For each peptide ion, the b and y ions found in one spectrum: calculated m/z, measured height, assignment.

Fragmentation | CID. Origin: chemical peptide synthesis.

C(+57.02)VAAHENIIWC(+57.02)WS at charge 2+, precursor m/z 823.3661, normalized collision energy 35
260.106 5 b2
292.129 45 y2
331.143 3 b3
334.645 4 b6++
391.666 3 b7++
402.181 5 b4
448.208 6 b8++
452.160 209 y3
504.750 15 b9++
539.240 18 b5
597.790 45 b10++
638.239 569 y4
658.298 73 y10++
668.282 23 b6
677.805 203 b11++
693.817 33 y11++
743.351 35 y12++
751.323 271 y5
770.845 632 b12++
782.325 90 b7
864.407 41 y6
895.409 342 b8
978.450 23 y7
1008.493 999 b9
1107.493 3 y8
1194.572 567 b10
1244.552 11 y9
1315.589 10 y10
1354.603 226 b11
1386.626 17 y11
1540.682 1 b12

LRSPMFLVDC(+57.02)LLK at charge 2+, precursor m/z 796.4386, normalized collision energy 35
260.197 68 y2
270.192 30 b2
357.224 67 b3
366.697 35 b6++
373.281 36 y3
374.207 26 y6++
423.239 56 b7++
454.277 12 b4
472.773 107 b8++
504.283 22 y8++
530.286 53 b9++
533.312 642 y4
569.804 56 y9++
585.318 73 b5
610.302 126 b10++
618.330 49 y10++
648.339 204 y5
661.846 552 y11++
666.844 145 b11++
723.386 55 b12++
732.386 390 b6
747.407 319 y6
845.470 243 b7
860.491 115 y7
944.539 371 b8
1007.559 109 y8
1059.566 999 b9
1138.600 9 y9
1219.596 152 b10
1235.653 147 y10
1322.685 141 y11
1332.680 322 b11
1445.764 302 b12

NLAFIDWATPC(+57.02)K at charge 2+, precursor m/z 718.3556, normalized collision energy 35
228.134 124 b2
299.171 204 b3
307.143 62 y2
404.196 739 y3
439.197 1 y7++
446.240 151 b4
505.244 999 y4
559.324 127 b5
569.273 24 y9++
576.281 116 y5
604.792 35 y10++
661.334 29 y11++
674.351 113 b6
762.360 109 y6
860.430 73 b7
877.387 399 y7
931.467 625 b8
990.471 330 y8
1032.515 564 b9
1129.568 7 b10
1137.540 390 y9
1208.577 268 y10
1289.598 51 b11
1321.661 7 y11

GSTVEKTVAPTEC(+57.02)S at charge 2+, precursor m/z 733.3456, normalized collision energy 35
266.081 29 y2
345.177 9 b4
352.185 1 b7++
395.123 11 y3
437.237 1 b9++
474.219 24 b5
496.171 10 y4
561.261 2 y10++
593.224 999 y5
602.314 22 b6
661.319 11 y12++
664.261 450 y6
680.824 123 b13++
703.362 37 b7
763.329 23 y7
802.430 379 b8
864.377 33 y8
873.468 950 b9
970.520 16 b10
992.472 41 y9
1071.568 26 b11
1121.514 50 y10
1200.611 97 b12
1220.583 4 y11
1321.630 1 y12

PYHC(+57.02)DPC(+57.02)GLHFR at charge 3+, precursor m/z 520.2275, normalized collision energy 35
175.119 20 y1
199.595 6 b3++
230.127 34 y3++
261.123 48 b2
286.669 12 y4++
315.180 13 y5++
322.187 41 y2
337.124 42 b5++
395.195 33 y6++
398.182 52 b3
443.721 999 y7++
459.246 93 y3
465.665 26 b7++
494.176 44 b8++
501.235 68 y8++
550.718 31 b9++
558.213 17 b4
572.330 29 y4
581.250 123 y9++
619.247 41 b10++
629.352 115 y5
649.779 442 y10++
673.240 496 b5
692.782 20 b11++
731.311 47 y11++
770.293 8 b6
789.382 25 y6
886.435 58 y7
930.323 6 b7
987.345 15 b8
1001.462 6 y8
1100.429 7 b9
1161.493 3 y9

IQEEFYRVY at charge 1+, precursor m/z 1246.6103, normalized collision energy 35
371.193 8 b3
437.251 28 y3
500.235 27 b4
600.314 44 y4
647.304 34 b5
747.382 422 y5
810.367 46 b6
876.425 580 y6
966.468 999 b7
1005.468 106 y7
1065.536 333 b8
1133.526 34 y8

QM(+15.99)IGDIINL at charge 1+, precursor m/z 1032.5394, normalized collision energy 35
359.229 17 y3
389.185 47 b3
446.207 15 b4
472.313 21 y4
561.234 160 b5
587.340 22 y5
644.361 65 y6
674.318 504 b6
757.445 411 y7
787.402 999 b7
901.445 515 b8
904.481 30 y8

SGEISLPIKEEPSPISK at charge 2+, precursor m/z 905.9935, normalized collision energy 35
274.103 22 b3
347.229 4 y3
387.187 22 b4
443.729 1 y8++
444.282 83 y4
463.271 1 b9++
474.219 34 b5
507.777 8 y9++
531.314 12 y5
564.319 2 y10++
587.304 30 b6
592.314 4 b11++
612.845 79 y11++
628.366 200 y6
640.840 2 b12++
669.387 29 y12++
684.356 11 b7
732.883 5 b14++
757.409 49 y7
769.445 88 y14++
789.425 8 b15++
797.440 19 b8
832.941 7 b16++
833.967 20 y15++
862.477 6 y16++
886.452 75 y8
925.535 5 b9
1014.547 110 y9
1054.578 51 b10
1127.631 33 y10
1183.620 216 b11
1224.683 999 y11
1280.673 8 b12
1337.767 81 y12
1367.705 64 b13
1424.800 113 y13
1464.758 1 b14
1537.884 6 y14
1577.842 59 b15
1664.874 11 b16
1666.926 1 y15

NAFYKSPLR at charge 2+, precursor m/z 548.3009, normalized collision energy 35
175.119 47 y1
186.087 74 b2
288.203 23 y2
300.695 13 y5++
312.661 1 b5++
333.156 609 b3
356.177 4 b6++
382.227 52 y6++
385.256 200 y3
404.703 1 b7++
455.761 928 y7++
472.288 833 y4
491.279 311 y8++
496.219 245 b4
600.383 646 y5
624.314 32 b5
711.346 82 b6
763.446 999 y6
808.399 4 b7
910.515 340 y7
921.483 93 b8
981.552 7 y8